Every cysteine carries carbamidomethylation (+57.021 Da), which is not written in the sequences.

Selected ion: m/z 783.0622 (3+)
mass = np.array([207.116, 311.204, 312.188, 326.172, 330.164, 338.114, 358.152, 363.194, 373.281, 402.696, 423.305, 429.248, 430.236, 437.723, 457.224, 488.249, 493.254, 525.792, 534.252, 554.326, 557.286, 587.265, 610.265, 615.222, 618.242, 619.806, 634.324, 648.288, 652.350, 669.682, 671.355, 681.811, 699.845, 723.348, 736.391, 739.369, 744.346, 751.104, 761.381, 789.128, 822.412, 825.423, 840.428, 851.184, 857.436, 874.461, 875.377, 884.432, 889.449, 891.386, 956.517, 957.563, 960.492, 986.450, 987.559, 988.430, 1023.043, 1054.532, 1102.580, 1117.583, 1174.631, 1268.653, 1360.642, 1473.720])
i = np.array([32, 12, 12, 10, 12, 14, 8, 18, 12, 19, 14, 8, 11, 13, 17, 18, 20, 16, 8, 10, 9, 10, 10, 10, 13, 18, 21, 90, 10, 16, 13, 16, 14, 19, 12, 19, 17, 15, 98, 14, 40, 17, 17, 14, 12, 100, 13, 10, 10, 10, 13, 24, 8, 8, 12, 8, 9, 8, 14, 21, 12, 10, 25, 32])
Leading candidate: VHQSTVTSYLEDIILNTEER
Confidence: probable
Not ruled out: -
Modified residues: none | Formula: C101H163N27O37 | Calculated monoisotopic mass: 2346.1703 Da | Precursor mass error: -2.4 ppm | Bonds covered: 8 of 19 | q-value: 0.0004 | Measured neutral mass: 2346.165 Da | Stretches of unproven order: V1-V6, T7-S8, Y9-E11, T17-R20
Identified fragments:
874.461	y7
761.381	y6
648.288	y5
822.412	b8-18
1473.720	b13
1360.642	b12
634.324	b6-18
840.428	b8
744.346	y6-17
1102.580	y9
857.436	y7-17
987.559	y8
652.350	b6
889.449	y15-17^2+
986.450	b9-17
534.252	y4

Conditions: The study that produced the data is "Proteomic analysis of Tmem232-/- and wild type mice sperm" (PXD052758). The sample was obtained from Mus musculus. The digestion used trypsin. The mass spectrometer was timsTOF Pro. Peaks come from MaxQuant's processed lists, in which most multiply charged fragments are given as 1+.